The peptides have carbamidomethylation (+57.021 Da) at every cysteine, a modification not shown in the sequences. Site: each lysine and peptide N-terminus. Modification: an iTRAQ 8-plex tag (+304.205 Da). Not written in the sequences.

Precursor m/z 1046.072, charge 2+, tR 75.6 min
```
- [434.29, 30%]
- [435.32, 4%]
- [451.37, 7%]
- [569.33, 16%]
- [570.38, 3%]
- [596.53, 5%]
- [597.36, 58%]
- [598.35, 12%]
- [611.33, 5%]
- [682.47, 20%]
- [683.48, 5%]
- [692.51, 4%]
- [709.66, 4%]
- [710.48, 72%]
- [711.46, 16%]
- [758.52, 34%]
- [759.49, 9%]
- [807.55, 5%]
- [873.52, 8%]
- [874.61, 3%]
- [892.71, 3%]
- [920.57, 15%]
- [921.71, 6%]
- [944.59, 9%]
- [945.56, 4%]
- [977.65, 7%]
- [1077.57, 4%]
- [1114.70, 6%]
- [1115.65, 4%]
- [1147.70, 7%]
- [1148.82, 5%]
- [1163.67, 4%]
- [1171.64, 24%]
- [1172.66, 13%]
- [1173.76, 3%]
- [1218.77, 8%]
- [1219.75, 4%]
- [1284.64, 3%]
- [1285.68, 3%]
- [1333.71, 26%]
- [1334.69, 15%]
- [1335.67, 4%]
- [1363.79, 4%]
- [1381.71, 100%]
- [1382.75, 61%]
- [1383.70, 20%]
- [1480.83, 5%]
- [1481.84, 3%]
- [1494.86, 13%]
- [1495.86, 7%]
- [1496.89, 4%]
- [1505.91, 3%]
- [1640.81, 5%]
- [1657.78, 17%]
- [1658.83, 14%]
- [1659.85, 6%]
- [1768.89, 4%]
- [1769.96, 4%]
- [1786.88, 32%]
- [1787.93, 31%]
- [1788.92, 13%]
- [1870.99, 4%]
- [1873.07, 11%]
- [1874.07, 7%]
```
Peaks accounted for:
451.37	y1 +K
611.33	y2 +C
758.52	y3 +F
873.52	y4 +D
944.59	y5 +A
1114.70	y7 +GL
1171.64	y8 +G
1284.64	y9 +I
1381.71	y10 +P
1494.86	y11 +L
1657.78	y12 +Y
434.29	b1 +E
597.36	b2 +Y
710.48	b3 +L
807.55	b4 +P
920.57	b5 +I
977.65	b6 +G
1147.70	b8 +GL
1218.77	b9 +A
1333.71	b10 +D
1480.83	b11 +F
1640.81	b12 +C
1363.79	y10-H2O
692.51	b3-H2O
569.33	a2
682.47	a3
892.71	a5
435.32	b1 isotope
598.35	b2 isotope
711.46	b3 isotope
759.49	y3 isotope
874.61	y4 isotope
921.71	b5 isotope
945.56	y5 isotope
1115.65	y7 isotope
1148.82	b8 isotope
1172.66	y8 isotope
1219.75	b9 isotope
1285.68	y9 isotope
1334.69	b10 isotope
1382.75	y10 isotope
1481.84	b11 isotope
1495.86	y11 isotope
1658.83	y12 isotope
Best match: EYLPIGGLADFCK [0.99]
PTMs: only the fixed ones | Molecular formula: C82[13C]14H151N21[15N]2O26S | Explained intensity: 80% | Backbone bonds with an ion: 11 of 12 | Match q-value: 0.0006 | Measured neutral mass: 2090.129 Da | Order taken from the database: G7-L8

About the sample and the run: organism=Rattus rattus. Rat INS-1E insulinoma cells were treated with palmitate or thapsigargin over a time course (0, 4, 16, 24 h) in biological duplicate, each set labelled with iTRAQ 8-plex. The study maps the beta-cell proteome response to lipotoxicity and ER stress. The sample: material: INS-1E insulinoma cells; strain: INS-1E. Protease used: trypsin. Acquired on LTQ Orbitrap Velos with CID. Fragments were measured at unit resolution, so match them within 0.5 m/z.